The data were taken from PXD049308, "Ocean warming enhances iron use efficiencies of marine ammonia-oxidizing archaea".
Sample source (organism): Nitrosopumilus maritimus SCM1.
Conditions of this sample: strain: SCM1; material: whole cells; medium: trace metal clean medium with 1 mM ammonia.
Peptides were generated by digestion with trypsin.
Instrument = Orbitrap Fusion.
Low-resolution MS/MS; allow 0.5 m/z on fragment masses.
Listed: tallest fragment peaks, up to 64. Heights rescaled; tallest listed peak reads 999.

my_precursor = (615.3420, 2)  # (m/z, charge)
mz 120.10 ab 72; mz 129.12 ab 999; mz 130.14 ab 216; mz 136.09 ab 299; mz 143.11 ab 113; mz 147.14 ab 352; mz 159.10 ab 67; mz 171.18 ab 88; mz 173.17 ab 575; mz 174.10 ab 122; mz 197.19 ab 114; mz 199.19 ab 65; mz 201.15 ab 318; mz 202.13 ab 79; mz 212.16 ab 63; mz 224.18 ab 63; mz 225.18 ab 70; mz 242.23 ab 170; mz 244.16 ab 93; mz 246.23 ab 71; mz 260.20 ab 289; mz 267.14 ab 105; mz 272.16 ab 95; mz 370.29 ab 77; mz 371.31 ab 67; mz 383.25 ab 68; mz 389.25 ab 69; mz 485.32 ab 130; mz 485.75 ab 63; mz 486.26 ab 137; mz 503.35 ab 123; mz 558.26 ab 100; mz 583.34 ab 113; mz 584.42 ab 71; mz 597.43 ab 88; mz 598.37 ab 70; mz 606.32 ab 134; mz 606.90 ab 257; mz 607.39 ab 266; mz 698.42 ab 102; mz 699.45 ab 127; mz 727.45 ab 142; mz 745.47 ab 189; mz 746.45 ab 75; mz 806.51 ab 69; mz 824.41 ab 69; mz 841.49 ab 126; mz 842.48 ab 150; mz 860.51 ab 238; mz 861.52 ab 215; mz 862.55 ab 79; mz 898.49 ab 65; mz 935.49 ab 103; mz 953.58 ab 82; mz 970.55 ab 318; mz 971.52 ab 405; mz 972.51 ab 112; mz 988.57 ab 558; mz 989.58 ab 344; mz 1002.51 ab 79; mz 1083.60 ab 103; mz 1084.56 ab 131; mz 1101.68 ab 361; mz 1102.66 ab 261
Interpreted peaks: y1 147.14 | y2 260.20 | y3 389.25 | y4 503.35 | y6 745.47 | y7 860.51 | y8 988.57 | y9 1101.68 | b2 242.23 | b3 370.29 | b4 485.32 | b6 727.45 | b7 841.49 | b8 970.55 | b9 1083.60 | y1-H2O 129.12 | y7-H2O 842.48 | y8-NH3 971.52 | y9-NH3 1084.56 | b2-H2O 224.18 | b2-NH3 225.18 | b5-NH3 597.43 | b7-NH3 824.41 | b8-NH3 953.58 | a6 699.45 | parent-H2O^2 606.32 | y6 13C 746.45 | y8-NH3 13C 972.51 | y8 13C 989.58 | y9 13C 1102.66
Rank 1: KIQDELNELK (confidence 99%)
Theoretical neutral mass: 1228.6663 Da
Intensity explained: 59%
Bond coverage: 8 of 9
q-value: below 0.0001
Precursor neutral mass: 1228.669 Da